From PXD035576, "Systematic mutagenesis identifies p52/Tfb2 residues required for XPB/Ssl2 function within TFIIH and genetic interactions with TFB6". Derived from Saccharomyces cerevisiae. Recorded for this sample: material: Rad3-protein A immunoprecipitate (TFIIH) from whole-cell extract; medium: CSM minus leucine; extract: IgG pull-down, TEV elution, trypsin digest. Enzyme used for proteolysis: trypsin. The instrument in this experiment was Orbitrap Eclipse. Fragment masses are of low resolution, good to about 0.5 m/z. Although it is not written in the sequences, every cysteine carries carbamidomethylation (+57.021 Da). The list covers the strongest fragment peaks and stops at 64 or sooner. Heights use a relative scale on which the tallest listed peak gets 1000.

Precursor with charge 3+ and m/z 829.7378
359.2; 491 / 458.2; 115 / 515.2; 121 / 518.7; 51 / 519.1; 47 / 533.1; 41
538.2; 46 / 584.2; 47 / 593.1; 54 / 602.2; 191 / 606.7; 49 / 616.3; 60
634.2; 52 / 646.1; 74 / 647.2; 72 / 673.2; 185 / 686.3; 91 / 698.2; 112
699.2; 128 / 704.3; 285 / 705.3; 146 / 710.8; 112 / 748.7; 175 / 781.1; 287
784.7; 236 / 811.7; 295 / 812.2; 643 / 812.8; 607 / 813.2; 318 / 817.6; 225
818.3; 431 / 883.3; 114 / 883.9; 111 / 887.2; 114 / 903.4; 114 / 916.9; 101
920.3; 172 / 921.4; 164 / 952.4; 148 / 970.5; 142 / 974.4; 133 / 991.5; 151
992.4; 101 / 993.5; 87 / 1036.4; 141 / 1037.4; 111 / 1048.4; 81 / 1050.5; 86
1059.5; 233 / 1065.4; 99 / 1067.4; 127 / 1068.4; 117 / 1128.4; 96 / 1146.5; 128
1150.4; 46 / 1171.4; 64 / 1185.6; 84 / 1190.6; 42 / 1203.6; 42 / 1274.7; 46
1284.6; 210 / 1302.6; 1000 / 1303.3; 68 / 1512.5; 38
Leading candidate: YSDLNTLLATGTGIDTFGNTGEAR, 90%
Mods: none
Theoretical neutral mass: 2486.1925 Da
Intensity explained: 24%
Cleavages seen: 8 of 23
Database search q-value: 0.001
Species: Saccharomyces cerevisiae
Assigned peaks: 515.2 y5-H2O, 533.1 y5, 593.1 b5, 686.3 y7-H2O, 698.2 y14++, 704.3 y7, 705.3 y7 13C, 710.8 b14++, 748.7 y15++, 784.7 y16++, 883.3 b17-H2O++, 903.4 b8-NH3, 920.3 b8, 952.4 y9, 974.4 b9-NH3, 991.5 b9, 992.4 b9 13C, 1050.5 y10-NH3, 1067.4 y10